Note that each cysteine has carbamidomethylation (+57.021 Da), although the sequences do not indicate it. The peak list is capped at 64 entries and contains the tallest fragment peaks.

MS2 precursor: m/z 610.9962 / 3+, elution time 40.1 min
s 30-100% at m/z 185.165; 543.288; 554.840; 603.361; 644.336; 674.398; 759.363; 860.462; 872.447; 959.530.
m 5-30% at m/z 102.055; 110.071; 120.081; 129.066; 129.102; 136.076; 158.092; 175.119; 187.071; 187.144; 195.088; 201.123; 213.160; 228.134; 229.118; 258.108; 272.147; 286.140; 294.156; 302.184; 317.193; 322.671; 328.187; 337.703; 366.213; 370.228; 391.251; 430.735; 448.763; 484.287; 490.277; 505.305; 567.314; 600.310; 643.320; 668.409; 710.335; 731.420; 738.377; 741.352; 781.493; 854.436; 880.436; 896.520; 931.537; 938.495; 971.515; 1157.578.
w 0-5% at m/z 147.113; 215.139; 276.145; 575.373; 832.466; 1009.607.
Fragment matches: 759.36: y7, 860.46: b9, 872.45: y8, 644.34: y6, 543.29: y5, 603.36: b6, 185.17: internal VL-CO, 959.53: b10, 674.40: b7, 490.28: b5, 731.42: b8, 102.06: imm E, 337.70: b7²⁺, 187.07: internal GE, 294.16: b3, 366.21: b8²⁺, 213.16: internal VL, 971.52: y9, 741.35: y7-H2O, 229.12: internal EV, 258.11: internal AGE, 328.19: internal VID, 272.15: y5²⁺, 175.12: y1, 854.44: y8-H2O, 302.18: b6²⁺, 201.12: internal EV-CO, 430.74: b9²⁺, 317.19: y3, 195.09: b2, 286.14: internal GEV, 110.07: imm H, 1157.58: y11, 158.09: y1-NH3, 129.07: internal AG, 567.31: internal PVLAGE, 322.67: y6²⁺, 931.54: a10, 276.15: b3-H2O, 832.47: a9
Assignment: HGVPVLAGEVIDTPEAAR (99%)
Modified residues: none | Theoretical neutral mass: 1829.9636 Da | Precursor mass error: +1.8 ppm | Explained intensity: 79% | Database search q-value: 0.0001 | Taxon: Streptomyces albidoflavus | Measured neutral mass: 1829.967 Da

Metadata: Protein digestion was performed with trypsin. Mass spectrometer: Orbitrap Exploris 480. Fragmentation method: HCD.